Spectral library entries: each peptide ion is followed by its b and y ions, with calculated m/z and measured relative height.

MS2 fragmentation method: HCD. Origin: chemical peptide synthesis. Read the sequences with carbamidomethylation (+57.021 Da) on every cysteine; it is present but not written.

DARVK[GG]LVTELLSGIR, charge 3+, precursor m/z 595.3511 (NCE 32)
175.119[1300] y1
345.224[2600] y3
399.235[1600] b6++
432.257[8198] y4
442.241[1300] b4
448.769[800] b7++
499.293[600] b8++
545.341[10000] y5
563.814[1200] b9++
620.356[1801] b10++
658.425[5400] y6
684.379[2000] b5
720.414[500] b12++
787.467[4700] y7
797.463[3701] b6
888.515[8501] y8
896.531[3201] b7
987.583[1500] y9
997.579[600] b8
1126.621[1500] b9
1239.706[900] b10

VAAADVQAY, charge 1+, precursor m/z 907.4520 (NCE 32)
171.113[2600] b2
182.081[2000] y1
242.150[4399] b3
253.118[300] y2
313.187[1700] b4
381.177[1000] y3
428.214[10000] b5
480.245[200] y4
527.282[2300] b6
655.341[1100] b7
726.378[600] b8

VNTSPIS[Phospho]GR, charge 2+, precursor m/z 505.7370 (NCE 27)
175.119[1000] y1
214.119[8901] b2
232.140[1400] y2
305.141[2500] y5++
315.166[3301] b3
348.657[400] y6++
399.139[700] y3
402.198[800] b4
456.203[300] y8++
512.223[400] y4
609.276[10000] y5
696.308[4900] y6
779.333[500] b7
797.355[7500] y7
836.355[400] b8
911.398[1400] y8

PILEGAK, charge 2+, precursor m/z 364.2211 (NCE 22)
147.113[1100] y1
211.144[2900] b2
275.171[1500] y3
324.228[400] b3
404.214[1000] y4
453.271[500] b4
510.292[200] b5
517.298[10000] y5
581.329[400] b6
630.382[4199] y6

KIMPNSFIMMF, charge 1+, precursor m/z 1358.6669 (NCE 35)
166.086[600] y1
242.186[1000] b2
297.127[1899] y2
373.227[5098] b3
584.323[2400] b5
671.354[2900] b6
818.423[10000] b7
931.507[8701] b8
986.447[4600] y8
1062.547[5400] b9
1117.488[1000] y9
1193.588[3701] b10